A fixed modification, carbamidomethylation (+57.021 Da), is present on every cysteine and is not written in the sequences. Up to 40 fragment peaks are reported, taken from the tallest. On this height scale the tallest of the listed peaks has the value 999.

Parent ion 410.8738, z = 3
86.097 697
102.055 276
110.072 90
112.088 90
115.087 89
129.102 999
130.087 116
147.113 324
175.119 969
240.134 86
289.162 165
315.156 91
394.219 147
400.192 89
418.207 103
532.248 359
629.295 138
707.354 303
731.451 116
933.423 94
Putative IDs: {"KEKDTPNENR": "99%"}
Molecular formula: C49H83N17O20
Share of listed intensity explained: 44%
Source protein: Polycomb protein SUZ12 (SUZ12, Q15022)
Protein's organism: Homo sapiens
Observed mass: 1229.600 Da
Identified fragments: {"imm. E": 102.055, "imm. R-NH3": 112.088, "y1+": 175.119, "b2-H2O+": 240.134, "y2+": 289.162, "y5++": 315.156, "y3-H2O+": 400.192, "y3+": 418.207, "y4+": 532.248, "y5+": 629.295}

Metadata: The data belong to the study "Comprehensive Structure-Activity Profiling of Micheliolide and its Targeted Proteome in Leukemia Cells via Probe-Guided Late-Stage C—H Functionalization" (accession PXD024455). The sample analysed here came from Homo sapiens. Recorded for this sample: strain: M9-ENL1; material: cell lysate; extract: neutravidin pull-down with biotinylated micheliolide probe. Cleaved with trypsin. Setup: Q Exactive Plus, HCD.